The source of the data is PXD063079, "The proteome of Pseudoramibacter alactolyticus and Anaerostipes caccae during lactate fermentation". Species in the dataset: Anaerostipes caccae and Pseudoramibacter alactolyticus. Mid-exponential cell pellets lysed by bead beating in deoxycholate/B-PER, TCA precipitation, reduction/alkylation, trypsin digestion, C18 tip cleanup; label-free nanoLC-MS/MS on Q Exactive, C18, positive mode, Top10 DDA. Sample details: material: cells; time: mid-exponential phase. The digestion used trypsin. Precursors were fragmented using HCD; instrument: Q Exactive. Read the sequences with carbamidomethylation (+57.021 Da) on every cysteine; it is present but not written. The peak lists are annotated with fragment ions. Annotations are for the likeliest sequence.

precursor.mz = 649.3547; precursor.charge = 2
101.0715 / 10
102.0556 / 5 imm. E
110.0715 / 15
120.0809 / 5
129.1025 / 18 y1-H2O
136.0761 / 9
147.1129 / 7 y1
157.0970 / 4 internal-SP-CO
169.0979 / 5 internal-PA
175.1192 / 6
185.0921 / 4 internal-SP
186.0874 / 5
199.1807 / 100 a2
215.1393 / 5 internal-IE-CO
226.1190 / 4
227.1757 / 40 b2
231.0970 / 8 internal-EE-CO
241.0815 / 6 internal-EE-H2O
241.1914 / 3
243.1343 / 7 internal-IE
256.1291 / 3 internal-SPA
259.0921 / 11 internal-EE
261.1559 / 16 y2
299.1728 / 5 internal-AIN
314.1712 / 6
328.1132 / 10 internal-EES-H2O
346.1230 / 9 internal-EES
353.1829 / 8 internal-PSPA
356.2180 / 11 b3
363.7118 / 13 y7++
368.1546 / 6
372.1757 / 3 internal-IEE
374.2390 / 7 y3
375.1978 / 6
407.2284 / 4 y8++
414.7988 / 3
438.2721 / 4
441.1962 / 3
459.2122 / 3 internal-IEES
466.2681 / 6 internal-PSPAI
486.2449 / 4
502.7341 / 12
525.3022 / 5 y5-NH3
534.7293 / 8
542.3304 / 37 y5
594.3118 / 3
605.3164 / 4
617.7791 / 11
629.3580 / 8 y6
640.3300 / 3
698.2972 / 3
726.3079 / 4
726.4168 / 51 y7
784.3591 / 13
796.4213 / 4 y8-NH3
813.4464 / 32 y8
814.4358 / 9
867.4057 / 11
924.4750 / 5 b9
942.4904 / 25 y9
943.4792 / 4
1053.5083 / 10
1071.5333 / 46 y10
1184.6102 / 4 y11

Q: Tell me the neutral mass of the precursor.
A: The neutral mass is 1296.695 Da, from (m/z − 1.00728) × 2.

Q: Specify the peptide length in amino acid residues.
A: A total of 12 residues.

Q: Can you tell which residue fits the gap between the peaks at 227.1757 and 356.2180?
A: Gap 129.0423: glutamate (E), residue mass 129.0426.

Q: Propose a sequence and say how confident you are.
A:
- LIEESPSPAINK (99%)

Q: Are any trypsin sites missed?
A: It has none.

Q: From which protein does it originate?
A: Biotin carboxylase (accC, B0MI45, Anaerostipes caccae), residues 238 to 249.